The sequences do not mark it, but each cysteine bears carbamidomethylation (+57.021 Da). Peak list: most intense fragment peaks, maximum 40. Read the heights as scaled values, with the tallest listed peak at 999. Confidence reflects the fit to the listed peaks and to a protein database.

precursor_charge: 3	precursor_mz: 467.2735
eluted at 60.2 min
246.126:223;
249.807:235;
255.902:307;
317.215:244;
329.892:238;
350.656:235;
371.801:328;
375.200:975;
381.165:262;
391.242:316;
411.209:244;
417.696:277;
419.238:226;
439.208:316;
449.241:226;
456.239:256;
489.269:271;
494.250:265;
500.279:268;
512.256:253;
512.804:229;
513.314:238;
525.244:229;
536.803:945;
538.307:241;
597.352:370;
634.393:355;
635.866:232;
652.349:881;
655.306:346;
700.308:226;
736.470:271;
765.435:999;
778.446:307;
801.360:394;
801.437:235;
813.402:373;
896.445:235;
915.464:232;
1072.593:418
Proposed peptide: LLTPGFHFNILK
ID confidence: 0.60
Measured neutral mass: 1398.799 Da
Matched peaks: 536.803 [y9++] | 1072.593 [y9] | 634.393 [y5]

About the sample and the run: The sample analysed here came from Homo sapiens. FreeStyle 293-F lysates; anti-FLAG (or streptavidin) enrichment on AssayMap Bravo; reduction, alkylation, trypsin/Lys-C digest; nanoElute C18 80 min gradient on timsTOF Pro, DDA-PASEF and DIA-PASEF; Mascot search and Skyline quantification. Conditions of this sample: strain: FreeStyle 293-F; material: cells; treatment: biotinylated GCGR agonist; dose: 1 µM; time: 10 min. The peptides result from digestion with trypsin.